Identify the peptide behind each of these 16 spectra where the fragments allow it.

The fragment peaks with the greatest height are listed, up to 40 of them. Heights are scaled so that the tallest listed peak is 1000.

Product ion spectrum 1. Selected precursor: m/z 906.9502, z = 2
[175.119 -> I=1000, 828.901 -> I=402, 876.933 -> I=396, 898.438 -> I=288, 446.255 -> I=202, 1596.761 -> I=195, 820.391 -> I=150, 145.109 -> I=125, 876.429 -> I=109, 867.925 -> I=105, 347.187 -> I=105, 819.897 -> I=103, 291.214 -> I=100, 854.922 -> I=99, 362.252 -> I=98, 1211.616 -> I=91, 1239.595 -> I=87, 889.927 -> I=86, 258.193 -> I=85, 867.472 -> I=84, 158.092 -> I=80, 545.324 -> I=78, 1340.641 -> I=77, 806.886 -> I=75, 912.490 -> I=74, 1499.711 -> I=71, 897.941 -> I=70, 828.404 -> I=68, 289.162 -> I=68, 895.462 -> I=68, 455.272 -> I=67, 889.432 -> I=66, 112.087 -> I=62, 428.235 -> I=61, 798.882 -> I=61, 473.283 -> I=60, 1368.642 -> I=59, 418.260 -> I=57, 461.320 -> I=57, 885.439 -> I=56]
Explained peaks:
* 112.087 = Imm-R-NH3
* 145.109 = tag ion
* 158.092 = y1-NH3
* 175.119 = y1
* 258.193 = b1
* 428.235 = y3-NH3
* 455.272 = b3-H2O
* 473.283 = b3
* 819.897 = b13^2
* 867.472 = a7
* 895.462 = b7
* 897.941 = precursor-H2O^2
* 898.438 = precursor-NH3^2
* 1239.595 = b10
* 1340.641 = a11
* 1368.642 = b11
Likeliest peptide: [iTRAQ4plex]-LQSIGTENTEENRR, carrying a sodium ion in place of a proton (+21.982 Da) at an undetermined site
Confidence: low
Not ruled out: none close

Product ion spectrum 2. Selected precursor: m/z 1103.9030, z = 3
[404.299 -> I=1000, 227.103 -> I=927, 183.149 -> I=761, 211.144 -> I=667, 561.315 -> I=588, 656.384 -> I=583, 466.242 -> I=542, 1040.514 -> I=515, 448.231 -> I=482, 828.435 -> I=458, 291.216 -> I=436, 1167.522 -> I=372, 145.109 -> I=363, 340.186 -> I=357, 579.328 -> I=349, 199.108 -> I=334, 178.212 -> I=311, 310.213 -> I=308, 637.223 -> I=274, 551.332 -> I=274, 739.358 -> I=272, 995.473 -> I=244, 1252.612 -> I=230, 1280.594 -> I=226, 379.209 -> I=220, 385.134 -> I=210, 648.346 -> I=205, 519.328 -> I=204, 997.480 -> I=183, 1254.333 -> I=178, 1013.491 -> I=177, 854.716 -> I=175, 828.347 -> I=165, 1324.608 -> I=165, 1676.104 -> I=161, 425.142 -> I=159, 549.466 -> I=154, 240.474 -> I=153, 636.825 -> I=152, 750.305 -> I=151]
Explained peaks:
* 145.109 = tag ion
* 183.149 = int(PI-CO)
* 199.108 = int(EP-CO)
* 211.144 = int(PI)
* 227.103 = int(EP)
* 291.216 = y1
* 310.213 = int(IVP)
* 340.186 = int(PEI)
* 379.209 = b2
* 385.134 = int(PDGD)
* 404.299 = y2
* 425.142 = int(DGDH)
* 448.231 = b3-H2O
* 466.242 = b3
* 519.328 = y3
* 551.332 = a4
* 561.315 = b4-H2O
* 579.328 = b4
* 637.223 = int(PDGDHD)
* 656.384 = y4
* 739.358 = b5
* 828.435 = y6
* 995.473 = b7
* 1040.514 = y8
* 1167.522 = b9
* 1252.612 = a10
* 1280.594 = b10
Likeliest peptide: [iTRAQ4plex]-YASIC[Carbamidomethyl]QQN[Deamidated]GIVPIVEPEILPDGDHDLK[iTRAQ4plex]
Confidence: high
Not ruled out: none close

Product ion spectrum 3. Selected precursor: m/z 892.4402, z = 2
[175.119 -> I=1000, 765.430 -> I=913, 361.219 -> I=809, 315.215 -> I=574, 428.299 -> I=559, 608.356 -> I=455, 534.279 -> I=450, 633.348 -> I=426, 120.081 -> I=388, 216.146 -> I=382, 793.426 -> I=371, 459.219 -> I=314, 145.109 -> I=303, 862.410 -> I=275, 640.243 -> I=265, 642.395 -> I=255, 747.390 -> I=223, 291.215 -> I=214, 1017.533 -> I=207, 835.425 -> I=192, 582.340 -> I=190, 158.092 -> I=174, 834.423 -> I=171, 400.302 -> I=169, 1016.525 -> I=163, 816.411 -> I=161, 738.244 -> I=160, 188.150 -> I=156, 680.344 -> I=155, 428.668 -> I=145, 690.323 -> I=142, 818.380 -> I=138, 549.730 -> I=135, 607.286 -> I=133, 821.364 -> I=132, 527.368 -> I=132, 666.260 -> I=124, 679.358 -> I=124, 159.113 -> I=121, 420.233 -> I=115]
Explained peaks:
* 145.109 = tag ion
* 158.092 = y1-NH3
* 175.119 = y1
* 188.150 = a1
* 216.146 = b1
* 315.215 = b2
* 361.219 = y3
* 400.302 = a3
* 428.299 = b3
* 459.219 = y4-NH3
* 527.368 = b4
* 607.286 = y5
* 680.344 = b5
* 690.323 = y6-H2O
* 765.430 = a6
* 793.426 = b6
* 862.410 = y8
Likeliest peptide: [iTRAQ4plex]-AVLVDLEPGTMDSVR plus a calcium ion in place of two protons (+37.947 Da), site not determined
Confidence: high
Not ruled out: none close

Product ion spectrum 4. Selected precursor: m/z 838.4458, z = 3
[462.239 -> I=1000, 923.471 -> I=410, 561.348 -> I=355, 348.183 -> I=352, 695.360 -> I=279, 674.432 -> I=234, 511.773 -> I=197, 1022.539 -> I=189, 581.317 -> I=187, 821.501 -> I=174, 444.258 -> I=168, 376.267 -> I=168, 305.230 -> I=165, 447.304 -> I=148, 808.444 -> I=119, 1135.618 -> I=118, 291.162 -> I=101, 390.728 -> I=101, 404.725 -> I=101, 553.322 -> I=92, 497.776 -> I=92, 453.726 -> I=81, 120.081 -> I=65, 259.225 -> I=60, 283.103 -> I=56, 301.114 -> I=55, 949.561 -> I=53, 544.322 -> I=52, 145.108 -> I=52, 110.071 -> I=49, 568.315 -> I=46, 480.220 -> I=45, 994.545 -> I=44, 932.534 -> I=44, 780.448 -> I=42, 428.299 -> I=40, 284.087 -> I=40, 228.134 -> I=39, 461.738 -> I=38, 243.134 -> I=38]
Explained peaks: no ion series assigned
Likeliest peptide: no peptide assigned

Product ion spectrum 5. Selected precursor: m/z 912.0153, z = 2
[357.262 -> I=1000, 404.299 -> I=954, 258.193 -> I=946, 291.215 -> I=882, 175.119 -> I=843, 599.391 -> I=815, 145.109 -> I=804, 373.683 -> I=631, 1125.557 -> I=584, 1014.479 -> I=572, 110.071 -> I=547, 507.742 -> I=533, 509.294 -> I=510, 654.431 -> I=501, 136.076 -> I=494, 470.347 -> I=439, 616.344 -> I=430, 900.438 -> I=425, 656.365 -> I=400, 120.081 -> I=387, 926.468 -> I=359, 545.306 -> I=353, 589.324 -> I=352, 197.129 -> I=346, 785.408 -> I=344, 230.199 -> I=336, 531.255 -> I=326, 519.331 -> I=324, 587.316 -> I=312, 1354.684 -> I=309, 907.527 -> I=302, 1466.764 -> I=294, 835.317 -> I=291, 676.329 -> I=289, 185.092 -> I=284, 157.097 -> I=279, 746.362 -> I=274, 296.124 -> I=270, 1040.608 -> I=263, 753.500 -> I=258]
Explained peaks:
* 110.071 = Imm-H
* 145.109 = tag ion
* 175.119 = y1
* 230.199 = a1
* 258.193 = b1
* 357.262 = b2
* 470.347 = b3
* 509.294 = b8-NH3^2
* 599.391 = b4
* 676.329 = y6
* 926.468 = y8
* 1125.557 = y10
* 1466.764 = y13
Likeliest peptide: [iTRAQ4plex]-LVLEVAQHLGES[Formyl]TVR
Confidence: low
Not ruled out: [iTRAQ4plex]-LVLEVAQHLGEST[Formyl]VR [very low]
Same sequence; the site is what is uncertain.

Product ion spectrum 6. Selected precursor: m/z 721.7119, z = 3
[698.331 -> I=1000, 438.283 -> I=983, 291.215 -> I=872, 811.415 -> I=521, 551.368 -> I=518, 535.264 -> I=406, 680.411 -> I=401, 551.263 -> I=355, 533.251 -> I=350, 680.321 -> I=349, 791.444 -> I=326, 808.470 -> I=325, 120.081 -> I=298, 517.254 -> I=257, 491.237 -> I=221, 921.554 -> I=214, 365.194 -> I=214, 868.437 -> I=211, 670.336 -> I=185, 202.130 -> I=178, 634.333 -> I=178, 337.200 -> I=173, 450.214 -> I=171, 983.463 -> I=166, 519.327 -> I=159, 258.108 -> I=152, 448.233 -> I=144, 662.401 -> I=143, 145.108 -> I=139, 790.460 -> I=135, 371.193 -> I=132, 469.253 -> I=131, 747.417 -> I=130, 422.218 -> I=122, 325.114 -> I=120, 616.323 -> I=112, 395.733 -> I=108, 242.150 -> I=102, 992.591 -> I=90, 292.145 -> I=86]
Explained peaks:
* 120.081 = Imm-F
* 145.108 = tag ion
* 242.150 = int(IQ)
* 258.108 = int(QE)
* 291.215 = y1
* 292.145 = b1
* 371.193 = int(IQE)
* 395.733 = y5-H2O^2
* 422.218 = a3
* 438.283 = y2
* 450.214 = b3
* 533.251 = b4-H2O
* 551.263 = b4
* 551.368 = y3
* 634.333 = b5-CH4SO
* 662.401 = y4-H2O
* 670.336 = a5
* 680.321 = b5-H2O
* 680.411 = y4
* 698.331 = b5
* 747.417 = b6-CH4SO
* 790.460 = y5-H2O
* 791.444 = y5-NH3
* 808.470 = y5
* 811.415 = b6
* 868.437 = b7
* 921.554 = y6
* 983.463 = b8
* 992.591 = y7
Likeliest peptide: [iTRAQ4plex]-M[Oxidation]SATFIGN[Deamidated]STAIQELFK[iTRAQ4plex]
Confidence: very high
Not ruled out: none close

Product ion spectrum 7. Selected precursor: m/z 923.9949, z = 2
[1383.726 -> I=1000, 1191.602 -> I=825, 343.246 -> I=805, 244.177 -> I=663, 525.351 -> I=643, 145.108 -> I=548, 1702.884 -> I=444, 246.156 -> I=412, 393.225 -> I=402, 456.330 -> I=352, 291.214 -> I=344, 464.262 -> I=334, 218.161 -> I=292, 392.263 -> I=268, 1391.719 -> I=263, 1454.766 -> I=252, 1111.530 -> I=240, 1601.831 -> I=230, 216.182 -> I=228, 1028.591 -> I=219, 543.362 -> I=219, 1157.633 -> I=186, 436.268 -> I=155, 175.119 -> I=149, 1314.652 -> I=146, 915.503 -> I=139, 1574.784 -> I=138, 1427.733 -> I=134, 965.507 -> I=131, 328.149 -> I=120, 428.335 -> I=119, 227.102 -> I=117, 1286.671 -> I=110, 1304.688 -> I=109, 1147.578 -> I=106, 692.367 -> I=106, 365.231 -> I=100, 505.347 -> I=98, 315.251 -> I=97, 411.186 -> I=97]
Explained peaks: no ion series assigned
Likeliest peptide: no peptide assigned

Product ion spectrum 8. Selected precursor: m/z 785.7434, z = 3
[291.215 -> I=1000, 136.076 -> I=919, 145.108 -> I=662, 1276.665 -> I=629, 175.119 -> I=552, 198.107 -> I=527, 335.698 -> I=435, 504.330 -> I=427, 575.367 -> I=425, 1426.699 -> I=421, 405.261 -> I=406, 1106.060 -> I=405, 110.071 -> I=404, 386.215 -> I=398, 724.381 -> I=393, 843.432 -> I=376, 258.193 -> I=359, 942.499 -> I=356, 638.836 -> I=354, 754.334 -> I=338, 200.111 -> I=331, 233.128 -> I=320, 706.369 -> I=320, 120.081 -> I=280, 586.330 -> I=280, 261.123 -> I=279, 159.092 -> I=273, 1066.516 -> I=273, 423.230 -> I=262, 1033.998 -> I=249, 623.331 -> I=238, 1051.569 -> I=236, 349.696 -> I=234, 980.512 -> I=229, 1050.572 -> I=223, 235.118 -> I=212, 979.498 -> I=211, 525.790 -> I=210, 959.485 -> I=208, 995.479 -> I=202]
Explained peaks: no ion series assigned
Likeliest peptide: unidentified

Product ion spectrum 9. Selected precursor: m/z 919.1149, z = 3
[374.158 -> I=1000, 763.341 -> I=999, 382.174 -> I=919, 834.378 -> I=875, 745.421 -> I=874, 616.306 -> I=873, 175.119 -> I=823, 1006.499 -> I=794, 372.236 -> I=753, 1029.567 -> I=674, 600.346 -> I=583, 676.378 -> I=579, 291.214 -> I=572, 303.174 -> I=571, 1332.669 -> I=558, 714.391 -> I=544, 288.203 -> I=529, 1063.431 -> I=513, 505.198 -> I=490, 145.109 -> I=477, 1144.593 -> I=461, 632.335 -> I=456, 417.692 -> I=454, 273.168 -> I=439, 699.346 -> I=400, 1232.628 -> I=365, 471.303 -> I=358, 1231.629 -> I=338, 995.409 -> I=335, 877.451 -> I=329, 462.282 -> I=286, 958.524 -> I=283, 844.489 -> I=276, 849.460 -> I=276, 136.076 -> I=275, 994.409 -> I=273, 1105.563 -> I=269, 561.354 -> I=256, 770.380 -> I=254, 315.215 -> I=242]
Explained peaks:
* 145.109 = tag ion
* 175.119 = y1
* 288.203 = y2
* 372.236 = b2
* 616.306 = b4
* 632.335 = y5
* 699.346 = b5-CH4SO
* 745.421 = y6
* 763.341 = b5
* 770.380 = b6-CH4SO
* 834.378 = b6
* 844.489 = y7
* 958.524 = y8
* 994.409 = b7
* 995.409 = b7+i
* 1029.567 = y9
* 1063.431 = b8-H2O
* 1144.593 = y10
* 1231.629 = y11
* 1232.628 = y11+i
* 1332.669 = y12
Likeliest peptide: [iTRAQ4plex]-LNEDM[Oxidation]AC[Carbamidomethyl]SVAGITSDANVLTNELR isolated at M+2
Confidence: very high
Not ruled out: none close

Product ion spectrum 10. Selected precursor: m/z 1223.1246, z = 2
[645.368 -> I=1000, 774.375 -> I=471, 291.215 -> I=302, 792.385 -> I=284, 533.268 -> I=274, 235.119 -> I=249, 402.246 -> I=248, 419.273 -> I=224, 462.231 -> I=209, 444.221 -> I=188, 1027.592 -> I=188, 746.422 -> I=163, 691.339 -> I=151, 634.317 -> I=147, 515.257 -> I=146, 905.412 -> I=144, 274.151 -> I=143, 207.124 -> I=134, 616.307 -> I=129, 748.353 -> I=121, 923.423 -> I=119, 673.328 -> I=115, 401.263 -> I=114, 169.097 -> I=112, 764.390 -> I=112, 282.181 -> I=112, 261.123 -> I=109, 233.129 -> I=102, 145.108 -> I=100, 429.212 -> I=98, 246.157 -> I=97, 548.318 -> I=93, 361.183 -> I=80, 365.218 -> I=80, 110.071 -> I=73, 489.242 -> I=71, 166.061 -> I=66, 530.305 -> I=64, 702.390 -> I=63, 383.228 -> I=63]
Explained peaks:
* 110.071 = Imm-H
* 145.108 = tag ion
* 169.097 = int(PA)
* 207.124 = int(PH-CO)
* 233.129 = int(PY-CO)
* 235.119 = int(PH)
* 246.157 = a1
* 261.123 = int(PY)
* 274.151 = b1
* 282.181 = int(PAL)
* 291.215 = y1
* 361.183 = b2
* 383.228 = int(PALT)
* 401.263 = y2-H2O
* 402.246 = y2-NH3
* 419.273 = y2
* 429.212 = int(PYPA)
* 444.221 = b3-H2O
* 462.231 = b3
* 515.257 = b4-H2O
* 530.305 = y3-H2O
* 533.268 = b4
* 548.318 = y3
* 616.307 = b5-H2O
* 634.317 = b5
* 645.368 = y4
* 673.328 = b6-H2O
* 691.339 = b6
* 746.422 = y5
* 764.390 = a7
* 774.375 = b7-H2O
* 792.385 = b7
* 905.412 = b8-H2O
* 923.423 = b8
* 1027.592 = y8
Likeliest peptide: [iTRAQ4plex]-ESTATGTMPHPYPALTPEQK[iTRAQ4plex] isolated at M+1
Confidence: very high
Not ruled out: none close

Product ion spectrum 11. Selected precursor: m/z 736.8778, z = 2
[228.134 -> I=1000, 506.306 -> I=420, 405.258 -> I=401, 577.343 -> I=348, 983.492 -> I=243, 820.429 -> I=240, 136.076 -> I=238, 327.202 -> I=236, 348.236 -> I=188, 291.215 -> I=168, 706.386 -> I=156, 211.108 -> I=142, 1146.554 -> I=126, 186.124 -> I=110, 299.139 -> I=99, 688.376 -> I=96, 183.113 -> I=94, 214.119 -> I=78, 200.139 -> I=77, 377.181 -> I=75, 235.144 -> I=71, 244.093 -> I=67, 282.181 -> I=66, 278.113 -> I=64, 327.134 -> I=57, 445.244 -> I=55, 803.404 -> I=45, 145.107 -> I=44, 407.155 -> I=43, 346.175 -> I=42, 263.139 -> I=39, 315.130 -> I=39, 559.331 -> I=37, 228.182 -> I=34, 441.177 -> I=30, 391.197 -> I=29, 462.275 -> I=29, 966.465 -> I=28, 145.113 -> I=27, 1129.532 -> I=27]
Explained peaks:
* 136.076 = Imm-Y
* 186.124 = int(NV-CO)
* 200.139 = a2
* 211.108 = b2-NH3
* 214.119 = int(NV)
* 228.134 = b2
* 235.144 = int(VY-CO)
* 244.093 = int(NE)
* 263.139 = int(VY)
* 278.113 = int(YN)
* 291.215 = y1
* 299.139 = int(YY-CO)
* 315.130 = int(NEA)
* 327.134 = int(YY)
* 327.202 = b3
* 348.236 = y2
* 377.181 = int(NVY)
* 405.258 = y3
* 407.155 = int(YNE)
* 441.177 = int(YYN)
* 506.306 = y4
* 559.331 = y5-H2O
* 577.343 = y5
* 688.376 = y6-H2O
* 706.386 = y6
* 803.404 = y7-NH3
* 820.429 = y7
* 966.465 = y8-NH3
* 983.492 = y8
* 1129.532 = y9-NH3
* 1146.554 = y9
Likeliest peptide: INVYYNEATGGK[iTRAQ4plex]
Confidence: very high
Not ruled out: none close

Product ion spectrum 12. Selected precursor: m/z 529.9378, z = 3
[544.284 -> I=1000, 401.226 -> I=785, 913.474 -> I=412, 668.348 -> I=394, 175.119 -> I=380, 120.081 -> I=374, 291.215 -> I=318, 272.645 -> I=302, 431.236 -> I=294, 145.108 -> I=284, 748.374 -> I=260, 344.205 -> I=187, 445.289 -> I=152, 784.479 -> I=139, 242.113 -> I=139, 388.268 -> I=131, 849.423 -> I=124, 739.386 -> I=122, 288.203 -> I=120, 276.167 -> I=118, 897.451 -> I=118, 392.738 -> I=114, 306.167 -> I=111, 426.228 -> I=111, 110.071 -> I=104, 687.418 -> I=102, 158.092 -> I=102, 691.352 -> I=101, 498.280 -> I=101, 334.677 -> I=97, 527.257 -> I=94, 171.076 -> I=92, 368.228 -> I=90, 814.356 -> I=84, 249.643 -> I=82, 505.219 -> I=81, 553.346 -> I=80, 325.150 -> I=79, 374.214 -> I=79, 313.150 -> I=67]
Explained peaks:
* 120.081 = Imm-F
* 145.108 = tag ion
* 158.092 = y1-NH3
* 171.076 = int(P[Oxidation]G)
* 175.119 = y1
* 242.113 = int(P[Oxidation]GA)
* 272.645 = y6^2
* 313.150 = int(P[Oxidation]GAA)
* 325.150 = int(GPP[Oxidation]G)
* 344.205 = b3
* 374.214 = y4
* 401.226 = b4
* 431.236 = y5
* 498.280 = b5
* 527.257 = y6-NH3
* 544.284 = y6
* 668.348 = b7
* 691.352 = y7
* 739.386 = b8
* 748.374 = y8
* 849.423 = y9
* 897.451 = b10
Likeliest peptide: [iTRAQ4plex]-GAAGPP[Oxidation]GATGFP[Oxidation]GAAGR
Confidence: moderate
Not ruled out: none close

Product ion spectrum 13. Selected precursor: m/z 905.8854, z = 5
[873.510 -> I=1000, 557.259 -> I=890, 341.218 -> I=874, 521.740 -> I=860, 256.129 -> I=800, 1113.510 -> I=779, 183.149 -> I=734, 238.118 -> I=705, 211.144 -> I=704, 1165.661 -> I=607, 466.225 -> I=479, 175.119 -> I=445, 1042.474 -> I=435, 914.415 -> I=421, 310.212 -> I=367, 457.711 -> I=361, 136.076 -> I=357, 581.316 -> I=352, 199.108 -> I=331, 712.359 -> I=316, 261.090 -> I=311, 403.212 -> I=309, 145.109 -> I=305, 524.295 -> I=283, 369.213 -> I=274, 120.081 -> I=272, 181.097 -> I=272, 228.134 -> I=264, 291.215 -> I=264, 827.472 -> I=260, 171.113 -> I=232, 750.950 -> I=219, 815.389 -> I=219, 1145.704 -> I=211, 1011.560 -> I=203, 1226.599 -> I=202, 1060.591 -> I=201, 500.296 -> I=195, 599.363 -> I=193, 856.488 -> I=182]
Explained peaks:
* 136.076 = Imm-Y
* 145.109 = tag ion
* 171.113 = int(GI)
* 175.119 = y1
* 181.097 = int(PT-H2O)
* 183.149 = int(LP-CO)
* 199.108 = int(PT)
* 211.144 = int(LP)
* 228.134 = int(LN)
* 238.118 = int(PTG-H2O)
* 256.129 = int(PTG)
* 261.090 = int(ME)
* 310.212 = int(PIV)
* 341.218 = int(LNL)
* 369.213 = int(LPTG)
* 403.212 = y3
* 457.711 = b7^2
* 521.740 = b8^2
* 524.295 = b3
* 557.259 = b9^2
* 581.316 = b4
* 712.359 = b5
* 750.950 = y10^2
* 856.488 = y6-NH3
* 873.510 = y6
* 914.415 = b7
* 1042.474 = b8
* 1060.591 = y15^2
* 1113.510 = b9
* 1145.704 = y7
* 1165.661 = y17^2
* 1226.599 = b10
Likeliest peptide: [iTRAQ4plex]-HLEGMSDQAIMELNLPTGIPIVYELDQNLK[iTRAQ4plex]PTK[iTRAQ4plex]PMR isolated at M+1
Confidence: moderate
Not ruled out: [iTRAQ4plex]-HLEGMSDQAIMELN[Deamidated]LPTGIPIVYELDQNLK[iTRAQ4plex]PTK[iTRAQ4plex]PMR [very low]
Either deamidation, or the instrument picked a heavier isotope.

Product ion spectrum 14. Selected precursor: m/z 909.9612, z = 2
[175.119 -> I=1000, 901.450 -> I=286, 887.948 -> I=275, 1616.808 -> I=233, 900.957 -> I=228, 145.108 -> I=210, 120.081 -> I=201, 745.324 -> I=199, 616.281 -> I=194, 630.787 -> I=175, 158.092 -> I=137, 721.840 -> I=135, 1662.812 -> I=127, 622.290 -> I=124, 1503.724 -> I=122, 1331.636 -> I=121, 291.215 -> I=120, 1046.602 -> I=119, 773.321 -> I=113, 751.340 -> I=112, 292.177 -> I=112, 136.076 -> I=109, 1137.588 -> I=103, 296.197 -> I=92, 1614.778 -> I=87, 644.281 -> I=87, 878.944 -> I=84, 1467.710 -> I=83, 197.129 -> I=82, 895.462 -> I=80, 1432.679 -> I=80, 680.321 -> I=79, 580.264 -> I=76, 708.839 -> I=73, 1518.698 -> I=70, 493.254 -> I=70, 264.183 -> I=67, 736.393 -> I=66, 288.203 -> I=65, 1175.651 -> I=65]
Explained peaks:
* 120.081 = Imm-F
* 145.108 = tag ion
* 158.092 = y1-NH3
* 175.119 = y1
* 264.183 = a1
* 288.203 = y2
* 292.177 = b1
* 493.254 = b3
* 616.281 = a4
* 644.281 = b4
* 745.324 = a5
* 773.321 = b5
* 900.957 = precursor-H2O^2
* 901.450 = precursor-NH3^2
* 1046.602 = y10
* 1175.651 = y11
Likeliest peptide: [iTRAQ4plex]-FSNEEIAMATVTALR and a sodium ion in place of a proton (+21.982 Da), position not fixed by the fragments
Confidence: low
Not ruled out: none close

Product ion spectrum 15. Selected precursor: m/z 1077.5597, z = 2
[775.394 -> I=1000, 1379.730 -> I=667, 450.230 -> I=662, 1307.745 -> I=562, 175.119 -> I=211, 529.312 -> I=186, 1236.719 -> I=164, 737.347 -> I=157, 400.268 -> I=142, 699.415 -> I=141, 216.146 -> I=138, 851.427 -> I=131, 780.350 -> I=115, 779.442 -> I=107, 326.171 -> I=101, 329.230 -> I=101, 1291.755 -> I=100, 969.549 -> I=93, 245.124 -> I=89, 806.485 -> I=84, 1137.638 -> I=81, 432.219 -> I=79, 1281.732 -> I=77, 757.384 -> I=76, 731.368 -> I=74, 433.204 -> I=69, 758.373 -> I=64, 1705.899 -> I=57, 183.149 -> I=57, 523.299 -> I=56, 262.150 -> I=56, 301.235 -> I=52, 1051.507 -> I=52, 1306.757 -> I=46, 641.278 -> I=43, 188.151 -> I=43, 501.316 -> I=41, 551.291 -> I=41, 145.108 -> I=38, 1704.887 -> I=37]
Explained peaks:
* 145.108 = tag ion
* 175.119 = y1
* 188.151 = a1
* 216.146 = b1
* 245.124 = y2-NH3
* 262.150 = y2
* 301.235 = a2
* 326.171 = int(DPL)
* 329.230 = b2
* 400.268 = b3
* 432.219 = y4-H2O
* 433.204 = y4-NH3
* 450.230 = y4
* 523.299 = a4
* 551.291 = b4
* 757.384 = y7-H2O
* 758.373 = y7-NH3
* 775.394 = y7
* 1379.730 = b12
* 1704.887 = b15
* 1705.899 = b15+i
Likeliest peptide: [iTRAQ4plex]-AIAELGIYPAVDPLDSTSR, carrying a sodium ion in place of a proton (+21.982 Da) at an undetermined site
Confidence: low
Not ruled out: none close

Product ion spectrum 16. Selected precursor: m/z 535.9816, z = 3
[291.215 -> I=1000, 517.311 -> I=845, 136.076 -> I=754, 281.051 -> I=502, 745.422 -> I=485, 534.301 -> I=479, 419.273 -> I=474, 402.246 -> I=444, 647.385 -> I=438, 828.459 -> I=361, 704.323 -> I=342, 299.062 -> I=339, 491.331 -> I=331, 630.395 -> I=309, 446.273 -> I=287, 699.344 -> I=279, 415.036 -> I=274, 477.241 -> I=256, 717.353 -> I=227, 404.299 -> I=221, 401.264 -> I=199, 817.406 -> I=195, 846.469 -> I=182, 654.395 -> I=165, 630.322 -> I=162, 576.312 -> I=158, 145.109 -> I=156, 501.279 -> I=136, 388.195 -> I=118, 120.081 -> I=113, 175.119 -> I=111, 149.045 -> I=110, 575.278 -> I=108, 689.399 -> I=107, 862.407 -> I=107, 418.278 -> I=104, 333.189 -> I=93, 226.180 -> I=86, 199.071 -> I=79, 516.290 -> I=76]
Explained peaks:
* 145.109 = tag ion
* 291.215 = y1
* 333.189 = b2
* 401.264 = y2-H2O
* 402.246 = y2-NH3
* 418.278 = a3
* 419.273 = y2
* 446.273 = b3
* 516.290 = y3-H2O
* 517.311 = b4
* 534.301 = y3
* 630.395 = b5
* 647.385 = y4
* 745.422 = b6
* 828.459 = b7-H2O
* 846.469 = b7
Likeliest peptide: [iTRAQ4plex]-TSIAIDTIIN[Deamidated]QK[iTRAQ4plex]
Confidence: very high
Not ruled out: none close

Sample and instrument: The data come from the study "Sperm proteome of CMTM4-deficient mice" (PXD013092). Sample species: Mus musculus. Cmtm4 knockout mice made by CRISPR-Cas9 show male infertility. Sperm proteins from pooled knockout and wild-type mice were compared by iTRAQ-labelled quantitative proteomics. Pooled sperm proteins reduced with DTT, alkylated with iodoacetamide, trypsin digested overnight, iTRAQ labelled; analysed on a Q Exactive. Sample conditions: material: sperm; itraq mix: Cmtm4 knockout and wild type. Protein cleavage by trypsin. MS instrument: Q Exactive.